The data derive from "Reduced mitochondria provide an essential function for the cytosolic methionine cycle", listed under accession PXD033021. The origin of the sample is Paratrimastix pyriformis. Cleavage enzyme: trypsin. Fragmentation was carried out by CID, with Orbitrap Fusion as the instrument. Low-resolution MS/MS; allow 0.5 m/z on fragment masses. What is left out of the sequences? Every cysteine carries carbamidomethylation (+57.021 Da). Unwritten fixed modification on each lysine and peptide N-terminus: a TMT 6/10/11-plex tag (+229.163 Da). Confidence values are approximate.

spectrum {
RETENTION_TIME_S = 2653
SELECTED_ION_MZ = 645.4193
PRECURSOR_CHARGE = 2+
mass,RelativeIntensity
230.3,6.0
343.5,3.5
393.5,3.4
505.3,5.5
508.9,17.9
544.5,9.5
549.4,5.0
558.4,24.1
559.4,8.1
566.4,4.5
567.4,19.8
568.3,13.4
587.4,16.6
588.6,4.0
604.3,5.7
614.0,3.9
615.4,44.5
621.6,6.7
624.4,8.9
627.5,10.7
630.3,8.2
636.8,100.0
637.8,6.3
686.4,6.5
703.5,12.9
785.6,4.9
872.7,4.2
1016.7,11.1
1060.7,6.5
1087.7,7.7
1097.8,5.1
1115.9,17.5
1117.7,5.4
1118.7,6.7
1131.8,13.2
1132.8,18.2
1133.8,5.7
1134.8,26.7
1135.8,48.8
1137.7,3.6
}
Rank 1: KVVSGSVR - secure, 99%
Formula: C51[13C]8H106N14[15N]2O15; Error: +0.6 ppm; Explained intensity: 44%; Cleavages seen: 6 of 7; Stretches of unproven order: G5-S6
Peak labels: 505.3 (y5+); 508.9 (b6++); 558.4 (b7++); 587.4 (b1+); 588.6 (b1+ isotope); 604.3 (y6+); 636.8 (precursor-H2O++); 703.5 (y7+); 785.6 (b3+); 872.7 (b4+); 1016.7 (b6+); 1087.7 (a7+); 1097.8 (b7-H2O+); 1115.9 (b7+)